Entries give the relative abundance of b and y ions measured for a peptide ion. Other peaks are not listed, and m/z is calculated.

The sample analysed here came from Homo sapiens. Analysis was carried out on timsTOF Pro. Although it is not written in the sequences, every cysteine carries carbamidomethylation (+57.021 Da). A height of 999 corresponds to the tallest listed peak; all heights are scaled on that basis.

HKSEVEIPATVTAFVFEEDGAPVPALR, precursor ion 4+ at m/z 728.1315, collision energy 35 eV
    326.711	450 y6^2
    353.193	362 b3
    362.229	351 y7^2
    412.219	423 b7^2
    456.293	351 y4
    482.236	217 b4
    496.264	332 b9^2
    546.788	286 b10^2
    555.361	229 y5
    581.304	95 b5
    652.414	999 y6
    682.364	324 b13^2
    710.347	339 b6
    723.451	202 y7
    755.899	408 b14^2
    780.473	560 y8
    809.417	278 y15^2
    823.431	644 b7
    895.500	297 y9
    1024.542	229 y10
    1092.568	156 b10
    1399.722	88 y13

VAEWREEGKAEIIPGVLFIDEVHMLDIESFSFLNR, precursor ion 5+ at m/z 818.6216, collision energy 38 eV
    289.162	73 y2
    300.155	104 b3
    386.193	64 b6^2
    392.211	101 y6^2
    402.246	630 y3
    486.235	166 b4
    500.248	82 y8^2
    543.272	179 b9^2
    549.314	627 y4
    578.791	271 b10^2
    636.346	999 y5
    642.336	174 b5
    643.312	301 b11^2
    670.846	159 y11^2
    699.854	212 b12^2
    756.396	471 b13^2
    771.378	88 b6
    783.415	221 y6
    804.896	209 y13^2
    804.923	117 b14^2
    833.433	153 b15^2
    854.430	54 y14^2
    870.447	372 y7
    882.968	480 b16^2
    900.421	82 b7
    918.951	136 y15^2
    939.510	309 b17^2
    957.442	101 b8
    976.465	227 y16^2
    999.489	144 y8
    1013.044	117 b18^2
    1033.007	91 y17^2
    1069.586	120 b19^2
    1085.537	130 b9
    1106.541	179 y18^2
    1112.573	89 y9
    1156.575	14 b10
    1163.083	82 y19^2
    1191.621	73 b21^2
    1212.617	95 y20^2
    1227.600	138 y10
    1285.617	36 b11
    1340.684	80 y11
    1398.701	70 b12
    1511.785	32 b13

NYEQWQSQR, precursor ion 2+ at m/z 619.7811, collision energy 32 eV
    278.114	373 b2
    303.178	169 y2
    390.210	452 y3
    407.156	244 b3
    518.268	999 y4
    535.215	313 b4
    704.347	825 y5
    721.294	144 b5
    832.406	586 y6
    961.449	984 y7
    1124.512	229 y8

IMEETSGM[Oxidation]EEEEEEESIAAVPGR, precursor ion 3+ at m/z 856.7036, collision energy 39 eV
    329.193	345 y3
    374.174	262 b3
    428.262	340 y4
    499.299	637 y5
    503.217	414 b4
    570.336	999 y6
    604.265	266 b5
    683.420	397 y7
    691.297	349 b6
    748.318	126 b7
    770.452	384 y8
    895.354	353 b8
    899.495	205 y9
    1028.537	301 y10
    1157.580	410 y11
    1282.481	257 b11
    1411.524	240 b12
    1540.567	79 b13

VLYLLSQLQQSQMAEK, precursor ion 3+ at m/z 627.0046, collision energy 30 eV
    347.193	822 y3
    478.233	681 y4
    489.307	699 b4
    606.292	725 y5
    693.324	177 y6
    817.482	619 b7
    821.382	760 y7
    949.441	999 y8